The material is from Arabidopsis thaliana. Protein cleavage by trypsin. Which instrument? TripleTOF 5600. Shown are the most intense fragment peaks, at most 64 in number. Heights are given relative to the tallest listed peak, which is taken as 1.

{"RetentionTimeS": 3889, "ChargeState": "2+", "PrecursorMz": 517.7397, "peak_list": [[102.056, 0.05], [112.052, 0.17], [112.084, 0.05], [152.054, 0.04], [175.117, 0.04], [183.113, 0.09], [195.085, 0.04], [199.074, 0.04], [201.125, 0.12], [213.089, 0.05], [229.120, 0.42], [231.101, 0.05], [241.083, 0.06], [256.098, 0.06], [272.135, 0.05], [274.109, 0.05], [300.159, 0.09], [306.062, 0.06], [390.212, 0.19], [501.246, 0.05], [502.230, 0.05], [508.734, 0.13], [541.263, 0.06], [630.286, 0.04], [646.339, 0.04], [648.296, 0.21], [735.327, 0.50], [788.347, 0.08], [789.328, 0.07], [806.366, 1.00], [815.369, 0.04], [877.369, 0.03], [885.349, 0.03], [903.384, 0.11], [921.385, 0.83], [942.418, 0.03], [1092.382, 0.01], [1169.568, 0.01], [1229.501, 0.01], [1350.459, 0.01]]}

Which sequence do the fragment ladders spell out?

The neutral mass is 1033.465 Da for the 2+ precursor at m/z 517.7397.

Start at 19.018 (water plus a proton) and follow the y series from the C-terminus:
y1 175.117: +156.099 = R
y3 390.212: +215.095 = a gap that may be N + T, or Q + S (this step gives no order)
y5 648.296: +258.084 = possibly E + E
y6 735.327: +87.031 = S
y7 806.366: +71.039 = A
y8 921.385: +115.019 = D
Beyond the last y ion, up to the whole peptide (MH+): 113.09 = L/I

From a start of one proton (1.007), the b ions read from the N-terminal end:
b2 229.120: +228.113 = a gap that may be D + L/I, or E + V, or M + P (this step gives no order)
b3 300.159: +71.039 = A

That gives LDAS[gap 258.084][gap 215.095]R; these steps do not settle the rest. L is written for L/I.

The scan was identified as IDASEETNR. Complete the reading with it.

EE accounts for the 258.084 gap (calc. 258.085).
TN accounts for the 215.095 gap (calc. 215.091).
Total: 1033.468 Da calculated, 1033.465 Da from the precursor.

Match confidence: secure
Peak annotations: 102.056 is imm E | 175.117 is y1 | 201.125 is a2 | 229.120 is b2 | 272.135 is y2-NH3 | 300.159 is b3 | 390.212 is y3 | 501.246 is y4-H2O | 502.230 is y4-NH3 | 508.734 is parent-H2O^2 | 630.286 is y5-H2O | 648.296 is y5 | 735.327 is y6 | 788.347 is y7-H2O | 789.328 is y7-NH3 | 806.366 is y7 | 903.384 is y8-H2O | 921.385 is y8